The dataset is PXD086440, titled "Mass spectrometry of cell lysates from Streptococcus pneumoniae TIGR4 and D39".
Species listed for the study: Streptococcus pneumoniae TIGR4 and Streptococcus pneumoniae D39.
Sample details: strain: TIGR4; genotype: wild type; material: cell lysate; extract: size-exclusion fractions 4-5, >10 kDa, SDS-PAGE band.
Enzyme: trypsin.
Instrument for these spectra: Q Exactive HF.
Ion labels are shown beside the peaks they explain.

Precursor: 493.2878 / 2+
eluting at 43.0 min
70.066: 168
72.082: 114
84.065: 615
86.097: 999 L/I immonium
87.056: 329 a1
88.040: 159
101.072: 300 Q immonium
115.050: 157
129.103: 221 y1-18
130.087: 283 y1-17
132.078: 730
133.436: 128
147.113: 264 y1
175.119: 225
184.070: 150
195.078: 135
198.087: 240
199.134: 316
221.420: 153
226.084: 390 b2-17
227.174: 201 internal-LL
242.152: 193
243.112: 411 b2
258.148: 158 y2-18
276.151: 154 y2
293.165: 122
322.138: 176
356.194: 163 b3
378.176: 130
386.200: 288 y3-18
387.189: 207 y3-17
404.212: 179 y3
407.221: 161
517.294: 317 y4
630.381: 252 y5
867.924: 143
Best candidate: NQLLLQEK, almost certain
Molecular formula: C43H76N12O14
Mass error: +0.7 ppm
Explained intensity: 55%
Bonds covered: 6 of 7
Taxon: Streptococcus pneumoniae
Measured neutral mass: 984.561 Da
Order not fixed by the main ion series: N1-Q2